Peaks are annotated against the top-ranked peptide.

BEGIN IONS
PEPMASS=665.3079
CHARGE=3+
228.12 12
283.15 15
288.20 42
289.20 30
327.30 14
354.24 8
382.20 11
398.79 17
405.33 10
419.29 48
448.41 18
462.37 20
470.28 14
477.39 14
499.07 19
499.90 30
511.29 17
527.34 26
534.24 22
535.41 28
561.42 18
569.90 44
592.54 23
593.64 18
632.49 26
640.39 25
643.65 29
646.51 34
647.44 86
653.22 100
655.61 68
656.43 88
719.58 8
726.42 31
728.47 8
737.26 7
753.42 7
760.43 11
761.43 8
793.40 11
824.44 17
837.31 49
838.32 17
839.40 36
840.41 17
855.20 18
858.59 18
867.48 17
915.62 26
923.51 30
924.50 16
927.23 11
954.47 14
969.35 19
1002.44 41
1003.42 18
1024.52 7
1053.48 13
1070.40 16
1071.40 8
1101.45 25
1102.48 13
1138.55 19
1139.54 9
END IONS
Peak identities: 824.44 -> y6 | 923.51 -> y7 | 592.54 -> y9++ | 382.20 -> b3-NH3 | 737.26 -> b6-NH3 | 793.40 -> b7-H2O | 915.62 -> b15-H2O++
Top candidate: (ac)-ELNPEEGEMVEEKYQK
Match confidence: 30%

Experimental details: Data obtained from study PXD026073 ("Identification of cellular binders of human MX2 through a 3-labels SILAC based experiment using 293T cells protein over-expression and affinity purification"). The specimen is from Homo sapiens. Sample details: strain: 293T; material: cell lysate; extract: streptavidin affinity purification. Digestion of the proteins employed trypsin. Instrument = LTQ Orbitrap Velos. MS2 resolution: low (0.5 m/z tolerance).